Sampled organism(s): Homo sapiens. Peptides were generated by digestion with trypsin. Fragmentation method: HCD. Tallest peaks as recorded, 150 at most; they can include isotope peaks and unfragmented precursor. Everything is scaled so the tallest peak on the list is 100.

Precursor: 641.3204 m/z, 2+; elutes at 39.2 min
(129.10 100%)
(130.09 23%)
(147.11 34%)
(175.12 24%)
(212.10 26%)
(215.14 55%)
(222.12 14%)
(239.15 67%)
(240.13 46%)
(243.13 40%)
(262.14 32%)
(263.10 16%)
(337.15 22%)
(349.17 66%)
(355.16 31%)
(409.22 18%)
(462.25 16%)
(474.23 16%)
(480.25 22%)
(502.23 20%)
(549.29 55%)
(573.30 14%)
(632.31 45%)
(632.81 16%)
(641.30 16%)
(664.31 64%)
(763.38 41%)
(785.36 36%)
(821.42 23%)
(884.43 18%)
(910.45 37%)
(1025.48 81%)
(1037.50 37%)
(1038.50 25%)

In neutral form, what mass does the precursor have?
1280.626 Da, found by subtracting 1.00728 from the m/z and multiplying the difference by 2.

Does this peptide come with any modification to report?
No.

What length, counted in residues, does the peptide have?
11 residues.

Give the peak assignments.
129.10 → y_1-H2O
130.09 → y_1-NH3
147.11 → y_1
239.15 → b_2-H2O
240.13 → b_2-NH3
262.14 → y_2
263.10 → int. DF
349.17 → y_3
355.16 → b_3-NH3
462.25 → y_4
502.23 → b_4-NH3
549.29 → y_5
632.31 → p-H2O 2+
632.81 → p-NH3 2+
664.31 → y_6
763.38 → y_7
910.45 → y_8
1025.48 → y_9

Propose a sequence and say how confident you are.
1. QKDFVDSLSDK (very high)

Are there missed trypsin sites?
Cleavage did not occur after K2; the total is 1.

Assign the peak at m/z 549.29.
At m/z 549.29: y_5, corresponding to the last 5 residues (SLSDK), charge 1+.

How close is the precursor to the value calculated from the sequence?
The calculated value is m/z 641.3197, and the resulting error is +1.1 ppm.